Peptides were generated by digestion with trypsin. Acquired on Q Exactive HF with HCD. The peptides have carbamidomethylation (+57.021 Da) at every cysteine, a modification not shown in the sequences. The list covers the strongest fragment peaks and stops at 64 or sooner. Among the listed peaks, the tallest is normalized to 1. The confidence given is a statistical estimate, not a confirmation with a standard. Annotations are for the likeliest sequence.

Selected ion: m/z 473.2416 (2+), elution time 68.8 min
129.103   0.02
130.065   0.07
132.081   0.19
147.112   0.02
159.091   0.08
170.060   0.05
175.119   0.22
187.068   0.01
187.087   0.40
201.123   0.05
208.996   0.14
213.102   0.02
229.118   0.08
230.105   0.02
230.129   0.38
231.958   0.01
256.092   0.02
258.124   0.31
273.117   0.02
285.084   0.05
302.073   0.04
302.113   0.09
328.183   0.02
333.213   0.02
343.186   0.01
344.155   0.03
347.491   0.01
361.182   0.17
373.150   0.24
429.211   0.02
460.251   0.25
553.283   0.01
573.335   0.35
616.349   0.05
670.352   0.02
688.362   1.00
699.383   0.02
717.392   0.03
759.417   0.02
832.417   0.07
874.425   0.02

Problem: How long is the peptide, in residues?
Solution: Length: 8 residues.

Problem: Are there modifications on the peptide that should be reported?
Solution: No modification to report.

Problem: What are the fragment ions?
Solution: imm W = 159.09 | y_1 = 175.12 | int DL-CO = 201.12 | int DL = 229.12 | a_2 = 230.13 | b_2 = 258.12 | y_2-NH3 = 273.12 | int WD = 302.11 | y_3-NH3 = 344.16 | y_3 = 361.18 | b_3 = 373.15 | y_7-NH3++ = 429.21 | y_4 = 460.25 | y_5 = 573.34 | y_6-H2O = 670.35 | y_6 = 688.36

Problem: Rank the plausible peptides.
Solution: AWDLVADR
Probability: 99%

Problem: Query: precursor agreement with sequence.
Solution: Calculation gives m/z 473.2431, hence an error of -3.1 ppm.

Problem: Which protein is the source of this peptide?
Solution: Nitroreductase (BSQ49_00535, A0A3Q8CAT6, Liquorilactobacillus hordei), residues 62 to 69.